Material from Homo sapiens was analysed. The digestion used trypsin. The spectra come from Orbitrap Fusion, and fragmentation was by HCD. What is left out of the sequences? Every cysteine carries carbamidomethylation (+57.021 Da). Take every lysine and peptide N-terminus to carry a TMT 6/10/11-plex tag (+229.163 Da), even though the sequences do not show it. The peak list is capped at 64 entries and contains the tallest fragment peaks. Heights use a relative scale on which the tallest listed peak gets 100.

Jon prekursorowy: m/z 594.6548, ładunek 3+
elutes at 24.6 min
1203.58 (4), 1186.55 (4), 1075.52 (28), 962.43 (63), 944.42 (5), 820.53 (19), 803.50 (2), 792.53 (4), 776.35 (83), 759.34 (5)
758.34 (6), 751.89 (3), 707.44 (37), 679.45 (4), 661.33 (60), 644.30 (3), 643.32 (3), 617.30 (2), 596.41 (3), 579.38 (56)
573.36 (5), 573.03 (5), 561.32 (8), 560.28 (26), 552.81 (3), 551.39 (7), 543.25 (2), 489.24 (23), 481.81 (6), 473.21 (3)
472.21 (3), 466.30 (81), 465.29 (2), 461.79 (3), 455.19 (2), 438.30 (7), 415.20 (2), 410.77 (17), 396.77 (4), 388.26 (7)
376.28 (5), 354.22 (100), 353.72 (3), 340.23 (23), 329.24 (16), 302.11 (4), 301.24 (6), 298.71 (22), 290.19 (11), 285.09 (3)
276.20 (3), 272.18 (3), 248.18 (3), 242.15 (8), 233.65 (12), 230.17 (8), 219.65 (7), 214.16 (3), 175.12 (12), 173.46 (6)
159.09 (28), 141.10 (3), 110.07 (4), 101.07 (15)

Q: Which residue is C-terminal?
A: R = arginine.

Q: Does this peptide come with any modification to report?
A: No.

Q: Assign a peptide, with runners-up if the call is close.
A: {"VHLQLWDTAGQER": "99%"}

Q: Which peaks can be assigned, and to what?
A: 175.12 (y1), 489.24 (y4), 560.28 (y5), 661.33 (y6), 776.35 (y7), 962.43 (y8), 1075.52 (y9), 1203.58 (y10), 329.24 (b1), 466.30 (b2), 233.65 (b2++), 579.38 (b3), 290.19 (b3++), 707.44 (b4), 354.22 (b4++), 820.53 (b5), 410.77 (b5++), 561.32 (b7++), 415.20 (y3-NH3), 472.21 (y4-NH3), 543.25 (y5-NH3), 643.32 (y6-H2O), 644.30 (y6-NH3), 758.34 (y7-H2O), 944.42 (y8-H2O), 473.21 (y8-NH3++), 1186.55 (y10-NH3), 803.50 (b5-NH3), 552.81 (b7-NH3++), 301.24 (a1), 438.30 (a2), 551.39 (a3), 679.45 (a4), 792.53 (a5), 214.16 (internal-LQ-CO), 242.15 (internal-LQ), 302.11 (internal-WD), 101.07 (imm Q), 110.07 (imm H), 159.09 (imm W), 230.17 (cleaved tag)